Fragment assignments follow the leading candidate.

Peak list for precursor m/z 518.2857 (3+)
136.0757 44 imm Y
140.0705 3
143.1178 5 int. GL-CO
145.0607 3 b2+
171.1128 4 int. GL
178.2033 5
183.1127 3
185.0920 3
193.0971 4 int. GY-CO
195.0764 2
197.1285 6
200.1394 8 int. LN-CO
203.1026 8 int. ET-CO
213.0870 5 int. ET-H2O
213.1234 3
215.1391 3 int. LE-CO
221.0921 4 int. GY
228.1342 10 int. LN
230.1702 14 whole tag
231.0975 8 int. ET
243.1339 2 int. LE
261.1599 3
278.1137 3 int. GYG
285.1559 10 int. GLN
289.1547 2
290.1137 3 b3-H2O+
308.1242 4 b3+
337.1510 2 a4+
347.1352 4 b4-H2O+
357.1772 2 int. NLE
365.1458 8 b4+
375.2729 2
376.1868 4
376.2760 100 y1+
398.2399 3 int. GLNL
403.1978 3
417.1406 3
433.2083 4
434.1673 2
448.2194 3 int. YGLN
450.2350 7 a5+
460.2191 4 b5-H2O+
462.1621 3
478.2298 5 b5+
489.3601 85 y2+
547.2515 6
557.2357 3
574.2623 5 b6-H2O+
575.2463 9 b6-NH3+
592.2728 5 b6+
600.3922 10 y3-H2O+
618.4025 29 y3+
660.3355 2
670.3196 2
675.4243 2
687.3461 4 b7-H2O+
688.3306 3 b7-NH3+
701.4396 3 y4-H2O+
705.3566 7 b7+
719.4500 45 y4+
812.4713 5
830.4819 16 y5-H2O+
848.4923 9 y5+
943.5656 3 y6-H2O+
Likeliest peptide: SGYGLNLETELK[+229.1629]
Probability correct: 99%
Mods: a TMT 6/10/11-plex tag on K12
Chemical formula: C66[13C]4H114N15[15N]O23
Neutral mass: 1551.835 Da

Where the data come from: organism=Mus musculus. Liver lysed in 8 M urea/TEAB, digested with LysC and trypsin, TMT 10-plex labelled, basic pH reverse-phase fractionation into 24 fractions, each run 2 h on Easy nLC 1200 with Orbitrap Fusion Lumos, HCD MS2. Sample conditions: run type: fraction series; material: liver; genotype: Hlcs floxed; time: 24 h fasted; tmt mix: eGFP-injected control and iCre-injected Hlcs liver knockout; fraction: 18. Cleaved with trypsin. Spectra were recorded on Orbitrap Fusion Lumos using HCD fragmentation.